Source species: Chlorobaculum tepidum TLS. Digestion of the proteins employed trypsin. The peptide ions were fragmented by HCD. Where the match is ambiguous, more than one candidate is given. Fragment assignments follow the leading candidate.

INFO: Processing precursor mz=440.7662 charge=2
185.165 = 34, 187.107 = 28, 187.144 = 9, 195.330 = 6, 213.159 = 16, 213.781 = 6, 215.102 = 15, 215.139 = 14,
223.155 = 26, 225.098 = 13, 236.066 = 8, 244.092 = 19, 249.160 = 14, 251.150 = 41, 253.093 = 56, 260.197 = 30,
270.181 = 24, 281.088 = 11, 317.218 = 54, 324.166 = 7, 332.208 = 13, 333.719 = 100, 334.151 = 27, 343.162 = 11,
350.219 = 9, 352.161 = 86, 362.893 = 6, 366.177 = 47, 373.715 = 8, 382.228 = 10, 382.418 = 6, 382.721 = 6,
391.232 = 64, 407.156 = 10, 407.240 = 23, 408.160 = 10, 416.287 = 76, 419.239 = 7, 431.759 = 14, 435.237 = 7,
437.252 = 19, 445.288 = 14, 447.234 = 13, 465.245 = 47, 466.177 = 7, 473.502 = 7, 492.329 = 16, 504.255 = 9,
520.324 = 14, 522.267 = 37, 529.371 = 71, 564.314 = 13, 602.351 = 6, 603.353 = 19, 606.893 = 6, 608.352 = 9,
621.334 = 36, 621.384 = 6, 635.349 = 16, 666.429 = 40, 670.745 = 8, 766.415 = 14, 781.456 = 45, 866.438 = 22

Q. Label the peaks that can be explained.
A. 260.197 (y2), 317.218 (y3), 416.287 (y4), 529.371 (y5), 666.429 (y6), 333.719 (y6(2+)), 781.456 (y7), 391.232 (y7(2+)), 215.102 (b2), 352.161 (b3), 465.245 (b4), 564.314 (b5), 621.334 (b6), 382.228 (y7-18(2+)), 382.721 (y7-17(2+)), 334.151 (b3-18), 447.234 (b4-18), 187.107 (a2), 324.166 (a3), 437.252 (a4), 431.759 (parent-18(2+)), 185.165 (LV-28 internal), 213.159 (LV internal), 223.155 (HL-28 internal), 225.098 (DH-28 internal), 251.150 (HL internal), 253.093 (DH internal), 270.181 (LVG internal), 350.219 (HLV internal), 366.177 (DHL internal), 407.240 (HLVG internal)

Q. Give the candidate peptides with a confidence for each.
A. VDHLVGLK
Assignment confidence: almost certain, 99%
Close rivals: none found

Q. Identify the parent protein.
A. DNA-directed RNA polymerase subunit beta' (rpoC, Q8KG14), residues 1441 to 1448.

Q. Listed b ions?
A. b2, b3, b4, b5 and b6.

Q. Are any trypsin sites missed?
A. It has none.